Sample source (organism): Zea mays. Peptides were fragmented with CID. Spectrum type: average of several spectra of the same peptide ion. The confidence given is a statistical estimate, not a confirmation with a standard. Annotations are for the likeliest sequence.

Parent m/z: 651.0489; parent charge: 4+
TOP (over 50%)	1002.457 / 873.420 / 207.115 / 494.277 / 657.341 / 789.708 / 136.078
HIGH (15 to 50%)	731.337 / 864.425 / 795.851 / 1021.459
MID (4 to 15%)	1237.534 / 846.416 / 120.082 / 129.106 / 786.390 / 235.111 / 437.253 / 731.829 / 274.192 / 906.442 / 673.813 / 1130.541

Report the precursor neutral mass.
It comes to 2600.166 Da, via (m/z − 1.00728) × 4.

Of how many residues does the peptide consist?
Residue count: 22.

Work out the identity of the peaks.
| m/z | ion |
|---|---|
| 274.19 | y2 +VR |
| 437.25 | y3 +Y |
| 494.28 | y4 +G |
| 657.34 | y5 +Y |
| 786.39 | y6 +E |
| 873.42 | y7 +S |
| 1002.46 | y8 +E |
| 1130.54 | y9 +K |
| 673.81 | y11²⁺ +SE |
| 731.34 | y12²⁺ +D |
| 795.85 | y13²⁺ +E |
| 789.71 | y20³⁺ |
| 235.11 | b2 +AY |
| 864.43 | b8 |
| 846.42 | b8-H2O |
| 1237.53 | b11-H2O |
| 207.12 | a2 |
| 120.08 | imm F |
| 136.08 | imm Y |
| 731.83 | y12²⁺ iso1 |

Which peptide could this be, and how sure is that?
1. AYGDRVTTFEDSEKESEYGYVR (99%)

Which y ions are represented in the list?
y2, y3, y4, y5, y6, y7, y8, y9, y11, y12, y13 and y20.